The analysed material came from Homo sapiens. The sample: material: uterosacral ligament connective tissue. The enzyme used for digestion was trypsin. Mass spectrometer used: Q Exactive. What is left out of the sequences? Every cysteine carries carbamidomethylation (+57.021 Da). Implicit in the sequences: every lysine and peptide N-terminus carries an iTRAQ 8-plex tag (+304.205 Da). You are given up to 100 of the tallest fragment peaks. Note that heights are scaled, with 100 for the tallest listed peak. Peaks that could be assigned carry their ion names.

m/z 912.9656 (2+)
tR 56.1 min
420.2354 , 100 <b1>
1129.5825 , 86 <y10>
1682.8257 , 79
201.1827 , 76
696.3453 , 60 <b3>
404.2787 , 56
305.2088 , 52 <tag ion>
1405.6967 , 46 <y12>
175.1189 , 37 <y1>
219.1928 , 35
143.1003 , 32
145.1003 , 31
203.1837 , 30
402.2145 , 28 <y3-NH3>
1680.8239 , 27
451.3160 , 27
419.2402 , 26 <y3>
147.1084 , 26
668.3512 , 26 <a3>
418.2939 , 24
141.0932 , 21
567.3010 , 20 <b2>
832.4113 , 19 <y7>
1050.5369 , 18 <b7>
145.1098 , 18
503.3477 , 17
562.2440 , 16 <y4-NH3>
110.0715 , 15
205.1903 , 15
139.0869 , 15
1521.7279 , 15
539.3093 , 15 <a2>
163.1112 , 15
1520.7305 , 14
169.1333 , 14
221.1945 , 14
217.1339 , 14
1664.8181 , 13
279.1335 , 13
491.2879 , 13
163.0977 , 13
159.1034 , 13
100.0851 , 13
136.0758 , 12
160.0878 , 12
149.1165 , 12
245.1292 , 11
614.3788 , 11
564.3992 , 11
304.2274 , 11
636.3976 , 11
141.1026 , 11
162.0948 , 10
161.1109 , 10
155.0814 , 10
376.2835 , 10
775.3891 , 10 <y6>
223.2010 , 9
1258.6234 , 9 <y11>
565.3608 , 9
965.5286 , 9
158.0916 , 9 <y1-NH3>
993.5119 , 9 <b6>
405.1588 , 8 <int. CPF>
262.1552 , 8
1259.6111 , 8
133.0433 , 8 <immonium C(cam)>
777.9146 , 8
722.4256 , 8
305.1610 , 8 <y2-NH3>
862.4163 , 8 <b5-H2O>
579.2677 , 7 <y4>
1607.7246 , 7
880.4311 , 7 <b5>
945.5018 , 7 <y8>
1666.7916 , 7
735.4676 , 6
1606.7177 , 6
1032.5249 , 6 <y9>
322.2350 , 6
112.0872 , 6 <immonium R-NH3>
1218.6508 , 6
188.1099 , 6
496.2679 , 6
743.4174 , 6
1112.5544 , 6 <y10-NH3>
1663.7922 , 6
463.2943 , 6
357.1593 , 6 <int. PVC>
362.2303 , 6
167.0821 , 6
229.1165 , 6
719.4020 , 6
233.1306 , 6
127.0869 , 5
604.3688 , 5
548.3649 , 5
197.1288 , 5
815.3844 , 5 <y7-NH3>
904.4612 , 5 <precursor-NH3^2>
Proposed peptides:
1) DFEPSLGPVCPFR - firm, 99%
Modifications: only the fixed ones | Elemental formula: C76[13C]7H125N20[15N]O23S | Calculated monoisotopic mass: 1823.9183 Da | Explained intensity: 40% | Backbone bonds with an ion: 10 of 12 | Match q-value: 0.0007 | Organism: Homo sapiens | Measured neutral mass: 1823.917 Da | Order not fixed by the main ion series: P8-V9, P11-F12